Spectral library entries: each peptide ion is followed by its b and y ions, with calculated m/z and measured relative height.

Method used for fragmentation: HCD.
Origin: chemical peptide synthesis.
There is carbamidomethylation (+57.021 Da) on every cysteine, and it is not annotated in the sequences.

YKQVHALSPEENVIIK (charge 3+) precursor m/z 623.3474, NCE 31
BEGIN PEAKS
147.113|43 "y_1"
187.144|82 "y_3^2+"
260.197|40 "y_2"
292.166|26 "b_2"
328.679|36 "b_5^2+"
364.198|49 "b_6^2+"
373.281|16 "y_3"
420.224|13 "b_3"
420.740|25 "b_7^2+"
464.256|31 "b_8^2+"
471.269|100 "y_8^2+"
472.349|5 "y_4"
512.782|2 "b_9^2+"
514.785|14 "y_9^2+"
519.293|5 "b_4"
577.304|5 "b_10^2+"
586.392|10 "y_5"
641.825|5 "b_11^2+"
656.352|11 "b_5"
675.375|8 "y_12^2+"
698.846|15 "b_12^2+"
715.435|15 "y_6"
724.909|2 "y_13^2+"
727.389|14 "b_6"
748.381|9 "b_13^2+"
788.938|6 "y_14^2+"
804.923|2 "b_14^2+"
840.473|9 "b_7"
844.477|17 "y_7"
852.986|5 "y_15^2+"
927.505|16 "b_8"
941.530|49 "y_8"
1028.562|25 "y_9"
1141.646|8 "y_10"
1212.683|6 "y_11"
1349.742|1 "y_12"
END PEAKS

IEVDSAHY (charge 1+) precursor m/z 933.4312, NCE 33
BEGIN PEAKS
319.140|100 "y_2"
390.177|13 "y_3"
457.229|8 "b_4"
477.209|10 "y_4"
544.261|7 "b_5"
592.236|11 "y_5"
615.298|7 "b_6"
752.357|24 "b_7"
END PEAKS

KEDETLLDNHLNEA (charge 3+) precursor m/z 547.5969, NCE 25
BEGIN PEAKS
219.098|8 "y_2"
333.140|4 "y_3"
358.677|3 "b_6^2+"
373.172|3 "b_3"
415.219|5 "b_7^2+"
463.222|10 "y_8^2+"
502.214|5 "b_4"
519.764|6 "y_9^2+"
583.283|4 "y_5"
598.283|16 "b_10^2+"
603.262|51 "b_5"
654.825|16 "b_11^2+"
697.326|5 "y_6"
711.847|82 "b_12^2+"
716.346|94 "b_6"
776.368|100 "b_13^2+"
812.353|28 "y_7"
829.430|5 "b_7"
925.437|20 "y_8"
944.457|3 "b_8"
END PEAKS